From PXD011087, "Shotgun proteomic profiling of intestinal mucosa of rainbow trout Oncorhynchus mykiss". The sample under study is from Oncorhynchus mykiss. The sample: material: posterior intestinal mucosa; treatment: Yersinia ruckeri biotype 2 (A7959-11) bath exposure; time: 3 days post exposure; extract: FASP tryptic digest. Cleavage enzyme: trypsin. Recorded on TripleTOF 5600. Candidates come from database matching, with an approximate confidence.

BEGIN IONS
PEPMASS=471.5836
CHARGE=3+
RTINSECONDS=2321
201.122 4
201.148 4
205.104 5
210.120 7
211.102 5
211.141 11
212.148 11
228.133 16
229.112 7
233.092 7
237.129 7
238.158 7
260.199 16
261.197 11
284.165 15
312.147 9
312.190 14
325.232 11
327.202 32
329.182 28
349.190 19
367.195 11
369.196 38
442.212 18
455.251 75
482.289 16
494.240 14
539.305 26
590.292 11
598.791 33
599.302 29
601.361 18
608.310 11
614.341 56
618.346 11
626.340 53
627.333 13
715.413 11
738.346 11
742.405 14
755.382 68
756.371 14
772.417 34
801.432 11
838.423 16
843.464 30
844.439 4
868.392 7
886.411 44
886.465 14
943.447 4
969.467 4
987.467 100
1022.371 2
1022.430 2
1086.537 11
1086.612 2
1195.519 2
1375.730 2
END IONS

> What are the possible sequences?
  VVQVTMESGLGHR, very high

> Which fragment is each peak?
[(369.196, "y3"), (482.289, "y4"), (539.305, "y5"), (626.340, "y6"), (755.382, "y7"), (886.411, "y8"), (987.467, "y9"), (494.240, "y9^2+"), (1086.537, "y10"), (327.202, "b3"), (738.346, "y7-17"), (868.392, "y8-18"), (969.467, "y9-18"), (598.791, "y11-18^2+"), (201.122, "int(VT)"), (228.133, "int(VQ)"), (329.182, "int(QVT)")]